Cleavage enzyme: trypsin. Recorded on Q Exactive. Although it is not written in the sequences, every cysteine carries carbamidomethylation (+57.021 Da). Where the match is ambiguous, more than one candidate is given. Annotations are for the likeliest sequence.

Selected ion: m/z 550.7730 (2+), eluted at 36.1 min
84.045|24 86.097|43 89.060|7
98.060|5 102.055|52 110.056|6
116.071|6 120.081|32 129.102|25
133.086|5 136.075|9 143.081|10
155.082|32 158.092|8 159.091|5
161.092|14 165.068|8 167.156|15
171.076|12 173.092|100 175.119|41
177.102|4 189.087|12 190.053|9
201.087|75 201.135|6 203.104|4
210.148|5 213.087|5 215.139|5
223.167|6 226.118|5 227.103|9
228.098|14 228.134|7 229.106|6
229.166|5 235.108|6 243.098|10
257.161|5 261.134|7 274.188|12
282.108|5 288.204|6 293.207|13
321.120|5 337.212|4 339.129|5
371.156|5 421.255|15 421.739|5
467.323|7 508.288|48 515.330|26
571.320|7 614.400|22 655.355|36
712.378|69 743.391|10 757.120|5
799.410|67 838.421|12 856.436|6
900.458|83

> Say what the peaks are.
175.119 [y1 +R] | 274.188 [y2 +V] | 421.255 [y3 +F] | 508.288 [y4 +S] | 655.355 [y5 +F] | 712.378 [y6 +G] | 799.410 [y7 +S] | 900.458 [y8 +T] | 201.087 [b2 +AE] | 158.092 [y1-17] | 257.161 [y2-17] | 371.156 [b4-18] | 173.092 [a2] | 161.092 [int. TS-28] | 171.076 [int. TS-18] | 189.087 [int. TS] | 235.108 [int. FS] | 84.045 [imm E-18] | 102.055 [imm E] | 120.081 [imm F]

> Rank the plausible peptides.
AETSGFSFVR - 99%

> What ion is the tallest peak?
The ion a2 accounts for m/z 173.092: the first 2 residues (AE), charge 1+, minus CO.